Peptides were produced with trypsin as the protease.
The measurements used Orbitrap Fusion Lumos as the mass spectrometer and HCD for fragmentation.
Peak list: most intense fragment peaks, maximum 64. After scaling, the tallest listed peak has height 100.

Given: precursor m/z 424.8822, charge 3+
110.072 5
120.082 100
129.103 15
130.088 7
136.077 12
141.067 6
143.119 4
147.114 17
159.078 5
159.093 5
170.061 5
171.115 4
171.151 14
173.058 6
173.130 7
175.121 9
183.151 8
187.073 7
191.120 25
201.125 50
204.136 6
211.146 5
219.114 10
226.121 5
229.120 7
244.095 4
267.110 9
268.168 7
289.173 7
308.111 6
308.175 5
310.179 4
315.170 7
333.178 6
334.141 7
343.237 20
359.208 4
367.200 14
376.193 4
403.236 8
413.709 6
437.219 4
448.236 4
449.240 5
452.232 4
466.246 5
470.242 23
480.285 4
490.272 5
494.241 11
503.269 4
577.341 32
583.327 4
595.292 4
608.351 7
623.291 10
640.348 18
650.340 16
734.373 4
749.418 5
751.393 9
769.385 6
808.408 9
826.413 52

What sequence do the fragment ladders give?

The precursor's neutral mass is 1271.625 Da, given m/z 424.8822 and charge 3+.

Reading the y ions from the C-terminus, with water plus a proton (19.018) as the start:
y1 147.114: +128.096 = K
y2 204.136: +57.022 = G
y3 333.178: +129.042 = E
y4 470.242: +137.064 = H
y5 583.327: +113.085 = L/I
y6 640.348: +57.021 = G
y7 769.385: +129.037 = E
y8 826.413: +57.028 = G
Final y -> MH+: 446.22 = unidentified residues

From a start of one proton (1.007), the b ions read from the N-terminal end:
b2 219.114: +218.107 = a gap that could be A + F
b3 334.141: +115.027 = D

Joining the ladders at b 334.141 and y 826.413: 113.09 = L/I

Sequence with mass gaps: [gap 218.107]DLGEGLHEGK. Any L could be I.

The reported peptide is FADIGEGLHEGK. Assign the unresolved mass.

- FA: calculated 218.106, observed 218.107
The whole peptide comes to 1271.615 Da, against 1271.625 measured.

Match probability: 0.99
Explained peaks: 147.114 (y1), 204.136 (y2), 333.178 (y3), 470.242 (y4), 583.327 (y5), 640.348 (y6), 769.385 (y7), 826.413 (y8), 413.709 (y8^2+), 219.114 (b2), 334.141 (b3), 129.103 (y1-H2O), 130.088 (y1-NH3), 315.170 (y3-H2O), 452.232 (y4-H2O), 751.393 (y7-H2O), 376.193 (y7-H2O^2+), 808.408 (y8-H2O), 191.120 (a2), 143.119 (int. IG-CO), 159.078 (int. AD-CO), 171.115 (int. IG), 187.073 (int. AD), 201.125 (int. DI-CO), 229.120 (int. DI), 244.095 (int. GEG), 267.110 (int. HE), 308.175 (int. GLH), 437.219 (int. EGLH), 110.072 (immonium H), 120.082 (immonium F)